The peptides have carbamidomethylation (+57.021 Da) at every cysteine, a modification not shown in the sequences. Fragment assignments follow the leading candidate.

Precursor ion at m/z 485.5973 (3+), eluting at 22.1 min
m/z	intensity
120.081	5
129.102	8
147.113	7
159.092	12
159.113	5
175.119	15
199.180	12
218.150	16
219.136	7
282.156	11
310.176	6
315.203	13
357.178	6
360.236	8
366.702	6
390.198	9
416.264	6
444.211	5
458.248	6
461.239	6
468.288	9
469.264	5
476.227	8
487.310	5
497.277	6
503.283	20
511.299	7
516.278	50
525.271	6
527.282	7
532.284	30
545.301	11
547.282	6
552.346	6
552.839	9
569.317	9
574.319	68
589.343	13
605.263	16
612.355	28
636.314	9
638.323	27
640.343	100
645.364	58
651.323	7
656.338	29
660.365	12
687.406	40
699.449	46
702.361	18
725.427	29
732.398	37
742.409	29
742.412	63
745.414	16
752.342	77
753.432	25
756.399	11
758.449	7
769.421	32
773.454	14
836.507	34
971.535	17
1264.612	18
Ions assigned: y1 147.113; y2 218.150; y3 315.203; y6 516.278; y7 702.361; b5 511.299; b6 640.343; b7 753.432; b10++ 527.282; y1-H2O 129.102; b3-H2O++ 175.119; a7 725.427; imm. W 159.092
Putative peptide: RIPSGELWGGSPAK
Confidence: 99%
Could also be: none found
Chemical formula: C65H103N19O19; Calculated mass: 1453.7678 Da; Error: +1.6 ppm; Residues whose order the peaks leave open: R1-G5
Likely interfering peptide: NKPTAGSIIALGDAK [z=3] - y4 390.198; y5 503.283; y6 574.319; b7 656.338; y7 687.406; b8 769.421

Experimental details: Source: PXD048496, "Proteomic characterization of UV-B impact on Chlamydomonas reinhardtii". The material is from Chlamydomonas reinhardtii. Proteolysis: trypsin. The data come from Q Exactive HF.